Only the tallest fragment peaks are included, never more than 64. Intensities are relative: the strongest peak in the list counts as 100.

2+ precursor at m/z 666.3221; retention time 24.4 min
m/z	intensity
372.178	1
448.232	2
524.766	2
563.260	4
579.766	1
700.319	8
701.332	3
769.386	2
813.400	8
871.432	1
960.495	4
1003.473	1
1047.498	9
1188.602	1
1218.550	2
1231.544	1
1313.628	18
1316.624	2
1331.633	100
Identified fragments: y3 448.232, y4 563.260, y5 700.319, y6 813.400, y8 1047.498, b3 372.178, b6 769.386
Possible identities:
#1 (+42.01)-LESFLHDSWR (80%)

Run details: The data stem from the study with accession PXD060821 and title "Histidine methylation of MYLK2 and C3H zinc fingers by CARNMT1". Species in the dataset: Caenorhabditis elegans and Homo sapiens. Sample conditions: strain: Flp-In T-REx 293 (HEK293-derived). The proteins had been digested by trypsin. Which instrument? timsTOF Pro.